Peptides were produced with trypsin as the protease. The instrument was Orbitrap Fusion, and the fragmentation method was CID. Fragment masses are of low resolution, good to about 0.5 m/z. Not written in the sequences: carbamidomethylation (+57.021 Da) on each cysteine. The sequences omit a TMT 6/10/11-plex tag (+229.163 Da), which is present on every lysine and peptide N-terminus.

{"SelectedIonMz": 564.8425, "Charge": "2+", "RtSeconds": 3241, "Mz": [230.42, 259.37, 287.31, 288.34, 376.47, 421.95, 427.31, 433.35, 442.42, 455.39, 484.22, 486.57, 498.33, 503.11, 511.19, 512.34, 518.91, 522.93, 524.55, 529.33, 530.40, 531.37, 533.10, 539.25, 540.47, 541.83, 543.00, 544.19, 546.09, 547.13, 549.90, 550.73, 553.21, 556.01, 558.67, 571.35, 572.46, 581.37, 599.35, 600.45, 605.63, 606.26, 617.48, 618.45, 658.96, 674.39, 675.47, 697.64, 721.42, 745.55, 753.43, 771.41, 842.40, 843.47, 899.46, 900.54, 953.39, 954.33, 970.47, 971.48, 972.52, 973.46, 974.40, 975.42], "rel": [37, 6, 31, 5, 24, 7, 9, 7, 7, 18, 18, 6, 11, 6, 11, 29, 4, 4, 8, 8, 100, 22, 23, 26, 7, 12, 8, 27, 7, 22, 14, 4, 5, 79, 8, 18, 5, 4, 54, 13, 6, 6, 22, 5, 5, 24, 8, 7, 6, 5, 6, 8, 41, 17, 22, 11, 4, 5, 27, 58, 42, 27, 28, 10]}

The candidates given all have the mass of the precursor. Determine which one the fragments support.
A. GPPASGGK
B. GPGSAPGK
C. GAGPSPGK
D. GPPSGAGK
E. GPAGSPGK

E fits best. The number of matched b and y ions is 7 for A, 9 for B, 11 for C, 7 for D and 13 for E.

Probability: 99%
Peak assignments: 376.47 -> y1 | 433.35 -> y2 | 530.40 -> y3 | 617.48 -> y4 | 674.39 -> y5 | 745.55 -> y6 | 842.40 -> y7 | 421.95 -> y7^2+ | 287.31 -> b1 | 455.39 -> b3 | 599.35 -> b5 | 753.43 -> b7 | 581.37 -> b5-H2O | 259.37 -> a1 | 427.31 -> a3 | 512.34 -> b4 or y3-H2O | 556.01 -> prec-H2O^2+ | 531.37 -> y3 iso1 | 600.45 -> b5 iso1 | 618.45 -> y4 iso1 | 675.47 -> y5 iso1 | 843.47 -> y7 iso1